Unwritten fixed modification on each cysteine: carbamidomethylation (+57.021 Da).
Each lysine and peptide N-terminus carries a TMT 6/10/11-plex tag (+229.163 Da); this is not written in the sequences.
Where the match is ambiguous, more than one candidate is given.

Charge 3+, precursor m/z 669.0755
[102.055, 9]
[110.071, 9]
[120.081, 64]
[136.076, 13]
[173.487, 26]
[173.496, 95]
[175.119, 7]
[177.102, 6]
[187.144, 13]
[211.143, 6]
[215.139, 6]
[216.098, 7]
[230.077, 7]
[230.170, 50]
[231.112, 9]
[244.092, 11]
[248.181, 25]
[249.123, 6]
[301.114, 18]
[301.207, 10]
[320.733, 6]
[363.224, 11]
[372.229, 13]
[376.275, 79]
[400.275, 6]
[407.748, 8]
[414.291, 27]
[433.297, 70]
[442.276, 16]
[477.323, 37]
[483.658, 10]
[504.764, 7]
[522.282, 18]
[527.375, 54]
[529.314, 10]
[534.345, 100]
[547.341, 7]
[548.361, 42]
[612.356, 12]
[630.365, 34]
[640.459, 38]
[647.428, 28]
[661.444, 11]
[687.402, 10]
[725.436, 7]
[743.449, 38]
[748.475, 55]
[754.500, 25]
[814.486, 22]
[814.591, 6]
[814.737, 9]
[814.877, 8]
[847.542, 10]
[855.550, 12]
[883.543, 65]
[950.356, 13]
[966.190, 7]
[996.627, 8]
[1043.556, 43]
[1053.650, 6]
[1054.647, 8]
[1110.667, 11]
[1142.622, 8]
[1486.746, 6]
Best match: ALLLNELGGFTITGK (99%)
Modified residues: only the fixed ones | Elemental formula: C87[13C]8H159N19[15N]2O25 | Explained intensity: 54% | Stretches of unproven order: none
Fragment ions: 376.275: y1 +K, 433.297: y2 +G, 534.345: y3 +T, 647.428: y4 +I, 748.475: y5 +T, 301.207: b1 +A, 414.291: b2 +L, 527.375: b3 +L, 640.459: b4 +L, 754.500: b5 +N, 883.543: b6 +E, 996.627: b7 +L, 1053.650: b8 +G, 1110.667: b9 +G, 855.550: a6, 187.144: int(TI-CO), 215.139: int(TI), 216.098: int(NE-CO), 231.112: int(FT-H2O), 244.092: int(NE), 249.123: int(FT), 102.055: Imm-E, 120.081: Imm-F, 230.170: tag ion

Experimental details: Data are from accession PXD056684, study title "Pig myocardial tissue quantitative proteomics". Sample origin: Sus scrofa domesticus. Proteolysis was carried out with trypsin. Precursors were fragmented using HCD; instrument: Orbitrap Fusion.